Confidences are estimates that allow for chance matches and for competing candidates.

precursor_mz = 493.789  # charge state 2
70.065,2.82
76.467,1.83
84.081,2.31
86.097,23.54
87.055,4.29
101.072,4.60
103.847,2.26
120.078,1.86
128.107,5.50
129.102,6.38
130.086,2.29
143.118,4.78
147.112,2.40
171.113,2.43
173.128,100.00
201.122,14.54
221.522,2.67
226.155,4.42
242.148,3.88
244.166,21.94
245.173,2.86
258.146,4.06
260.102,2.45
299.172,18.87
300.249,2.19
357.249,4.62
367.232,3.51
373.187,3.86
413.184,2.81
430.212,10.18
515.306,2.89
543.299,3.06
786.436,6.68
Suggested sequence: SIGLQMLPK
Confidence: very high, 99%
Competing matches: none found
Modifications: none | Calculated mass: 985.5630 Da | Matched intensity: 83% | Taxon: Streptococcus pneumoniae | Stretches of unproven order: S1-I2, L4-M6
Peaks accounted for: 147.112 = y1+; 244.166 = y2+; 357.249 = y3+; 201.122 = b2+; 258.146 = b3+; 129.102 = y1-H2O+; 130.086 = y1-NH3+; 226.155 = y2-H2O+; 173.128 = a2+; 143.118 = internal-IG-CO; 171.113 = internal-IG; 242.148 = internal-LQ; 299.172 = internal-GLQ; 430.212 = internal-GLQM; 70.065 = P immonium; 84.081 = K-NH3 immonium; 86.097 = L/I immonium; 101.072 = Q immonium

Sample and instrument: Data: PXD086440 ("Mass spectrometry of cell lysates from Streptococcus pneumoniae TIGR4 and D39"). The study covers Streptococcus pneumoniae TIGR4 and Streptococcus pneumoniae D39. Conditions of this sample: strain: TIGR4; genotype: wild type; material: cell lysate; extract: size-exclusion fractions 4-5, >10 kDa, SDS-PAGE band. The digesting enzyme was trypsin. Source instrument: Q Exactive HF.